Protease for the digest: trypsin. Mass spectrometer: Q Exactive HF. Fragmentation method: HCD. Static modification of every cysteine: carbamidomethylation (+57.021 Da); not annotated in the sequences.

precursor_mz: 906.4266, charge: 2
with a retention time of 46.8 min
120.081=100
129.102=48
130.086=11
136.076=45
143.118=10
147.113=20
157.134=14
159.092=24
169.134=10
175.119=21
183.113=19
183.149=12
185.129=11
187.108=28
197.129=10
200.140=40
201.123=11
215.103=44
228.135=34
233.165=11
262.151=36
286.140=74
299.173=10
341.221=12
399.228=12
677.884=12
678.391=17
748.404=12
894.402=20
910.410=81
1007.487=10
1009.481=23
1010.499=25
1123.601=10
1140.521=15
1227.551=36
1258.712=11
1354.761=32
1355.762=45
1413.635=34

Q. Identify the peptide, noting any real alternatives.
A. DVAIWSMVPAMSFDSR, 99%

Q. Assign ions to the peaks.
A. imm F = 120.081, int(AI-CO) = 157.134, imm W = 159.092, int(VP-CO) = 169.134, y1 = 175.119, int(AI) = 185.129, a2 = 187.108, int(VP) = 197.129, b2 = 215.103, y2 = 262.151, b3 = 286.140, b4 = 399.228, y8 = 910.410, y9 = 1009.481, y10 = 1140.521, y11 = 1227.551, y12 = 1413.635

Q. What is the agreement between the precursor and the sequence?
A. Theory gives m/z 906.4264; the error is then +0.2 ppm.

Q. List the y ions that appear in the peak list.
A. y1, y2, y8, y9, y10, y11 and y12.

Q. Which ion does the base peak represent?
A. The peak at m/z 120.081 is the ion imm F, which here means the immonium ion of phenylalanine.

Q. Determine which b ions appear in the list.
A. b2, b3 and b4.